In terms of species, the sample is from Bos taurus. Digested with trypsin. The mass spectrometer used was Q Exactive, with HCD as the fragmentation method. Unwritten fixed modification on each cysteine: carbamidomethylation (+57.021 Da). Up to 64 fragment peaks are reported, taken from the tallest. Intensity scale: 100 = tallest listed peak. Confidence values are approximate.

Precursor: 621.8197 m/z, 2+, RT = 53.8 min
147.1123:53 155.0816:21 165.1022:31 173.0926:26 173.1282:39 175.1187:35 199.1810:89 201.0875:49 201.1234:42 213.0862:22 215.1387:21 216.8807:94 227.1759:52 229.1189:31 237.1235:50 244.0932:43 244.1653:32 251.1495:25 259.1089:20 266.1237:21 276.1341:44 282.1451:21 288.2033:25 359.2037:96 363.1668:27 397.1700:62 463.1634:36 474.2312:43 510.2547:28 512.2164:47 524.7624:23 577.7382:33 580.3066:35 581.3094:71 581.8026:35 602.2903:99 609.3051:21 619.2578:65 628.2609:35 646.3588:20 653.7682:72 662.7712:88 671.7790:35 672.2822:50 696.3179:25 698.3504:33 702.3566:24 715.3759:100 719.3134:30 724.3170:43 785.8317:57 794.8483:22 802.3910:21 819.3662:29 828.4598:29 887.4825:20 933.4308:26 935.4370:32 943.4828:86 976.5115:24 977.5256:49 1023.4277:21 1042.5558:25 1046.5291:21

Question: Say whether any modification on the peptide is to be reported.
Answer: Modifications to report: none.

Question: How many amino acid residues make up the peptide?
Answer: 11 residues long.

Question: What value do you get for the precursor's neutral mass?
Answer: Subtract 1.00728 from the m/z and multiply the result by 2: 1241.625 Da.

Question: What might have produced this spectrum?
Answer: EAVDLLQDPSR
Confidence: 99%

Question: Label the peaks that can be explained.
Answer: 173.0926 is a2 | 175.1187 is y1 | 201.0875 is b2 | 282.1451 is b3-H2O | 359.2037 is y3 | 397.1700 is b4-H2O | 474.2312 is y4 | 510.2547 is b5-H2O | 602.2903 is y5 | 698.3504 is y6-NH3 | 715.3759 is y6 | 828.4598 is y7 | 943.4828 is y8 | 1042.5558 is y9

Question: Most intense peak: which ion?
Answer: At m/z 715.3759 the ion is y6, which denotes the last 6 residues (LQDPSR), charge 1+.

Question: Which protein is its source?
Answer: Leucine rich repeats and calponin homology domain containing 1 (LRCH1, F1MDS5), residues 459 to 469.

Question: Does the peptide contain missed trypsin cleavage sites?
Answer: No.